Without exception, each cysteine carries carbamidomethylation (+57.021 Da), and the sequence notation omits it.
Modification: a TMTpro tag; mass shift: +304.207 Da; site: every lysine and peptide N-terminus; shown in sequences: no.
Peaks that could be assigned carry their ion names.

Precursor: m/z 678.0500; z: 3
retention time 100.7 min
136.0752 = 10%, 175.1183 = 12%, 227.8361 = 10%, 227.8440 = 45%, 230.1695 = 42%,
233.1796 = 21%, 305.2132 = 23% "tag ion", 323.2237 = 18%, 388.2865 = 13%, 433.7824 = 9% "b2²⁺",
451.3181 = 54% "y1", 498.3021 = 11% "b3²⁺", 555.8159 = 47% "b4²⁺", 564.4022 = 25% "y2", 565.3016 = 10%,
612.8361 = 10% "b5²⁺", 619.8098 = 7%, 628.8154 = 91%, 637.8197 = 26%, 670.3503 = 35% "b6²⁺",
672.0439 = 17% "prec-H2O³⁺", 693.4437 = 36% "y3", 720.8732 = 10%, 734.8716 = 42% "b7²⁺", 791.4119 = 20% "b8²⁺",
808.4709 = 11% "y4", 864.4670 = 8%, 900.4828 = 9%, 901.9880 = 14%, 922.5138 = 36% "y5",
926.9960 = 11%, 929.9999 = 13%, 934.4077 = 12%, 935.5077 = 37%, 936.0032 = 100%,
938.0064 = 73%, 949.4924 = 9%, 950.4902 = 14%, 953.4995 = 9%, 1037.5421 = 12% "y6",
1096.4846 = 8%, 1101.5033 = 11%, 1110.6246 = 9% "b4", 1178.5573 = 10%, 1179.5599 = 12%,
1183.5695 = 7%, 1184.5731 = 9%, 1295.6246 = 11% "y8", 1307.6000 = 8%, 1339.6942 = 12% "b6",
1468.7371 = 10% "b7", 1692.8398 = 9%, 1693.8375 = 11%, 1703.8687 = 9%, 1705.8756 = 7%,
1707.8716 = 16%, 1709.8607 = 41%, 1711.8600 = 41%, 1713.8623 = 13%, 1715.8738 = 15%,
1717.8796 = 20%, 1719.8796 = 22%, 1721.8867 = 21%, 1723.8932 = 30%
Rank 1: KEEDNDEIK
Assignment confidence: almost certain
Not ruled out: none
PTMs: only the fixed ones | Formula: C69[13C]21H149N15[15N]6O30 | Calculated monoisotopic mass: 2031.1306 Da | Intensity explained: 31% | Cleavages seen: 8 of 8 | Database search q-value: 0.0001 | Protein match: Cysteine and histidine-rich domain-containing protein 1 (CHORDC1, Q9UHD1) | Organism: Homo sapiens | Measured neutral mass: 2031.128 Da | Stretches of unproven order: none

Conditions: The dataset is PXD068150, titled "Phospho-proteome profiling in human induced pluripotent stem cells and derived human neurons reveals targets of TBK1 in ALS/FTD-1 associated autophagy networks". The sample is from Homo sapiens. The sample: method: TMTpro 18-plex, Orbitrap HCD MS2. Protein cleavage by trypsin. Method used for fragmentation: HCD.